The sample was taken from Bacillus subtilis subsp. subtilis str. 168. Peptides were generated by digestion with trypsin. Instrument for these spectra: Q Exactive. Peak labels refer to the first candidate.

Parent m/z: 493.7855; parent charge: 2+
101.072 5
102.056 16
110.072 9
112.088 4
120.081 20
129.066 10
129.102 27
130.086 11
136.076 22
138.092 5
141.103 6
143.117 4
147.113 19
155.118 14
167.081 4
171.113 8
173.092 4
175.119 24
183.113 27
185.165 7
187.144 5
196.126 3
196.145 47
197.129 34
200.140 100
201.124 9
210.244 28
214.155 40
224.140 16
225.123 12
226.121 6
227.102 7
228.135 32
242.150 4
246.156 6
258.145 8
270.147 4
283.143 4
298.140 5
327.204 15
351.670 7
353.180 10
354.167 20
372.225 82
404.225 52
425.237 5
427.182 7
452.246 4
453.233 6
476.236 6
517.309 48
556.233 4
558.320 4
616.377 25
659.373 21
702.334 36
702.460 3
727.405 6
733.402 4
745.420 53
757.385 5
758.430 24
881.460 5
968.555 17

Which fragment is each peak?
m/z 175.119: y1
m/z 246.156: y2
m/z 404.225: y4
m/z 517.309: y5
m/z 616.377: y6
m/z 745.420: y7
m/z 242.150: b2
m/z 727.405: y7-H2O
m/z 224.140: b2-H2O
m/z 225.123: b2-NH3
m/z 353.180: b3-H2O
m/z 354.167: b3-NH3
m/z 452.246: b4-H2O
m/z 453.233: b4-NH3
m/z 101.072: a1
m/z 214.155: a2
m/z 102.056: E immonium
m/z 112.088: R-NH3 immonium

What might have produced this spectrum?
QIEVIGTAR, probability 99%

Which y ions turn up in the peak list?
y1, y2, y4, y5, y6 and y7.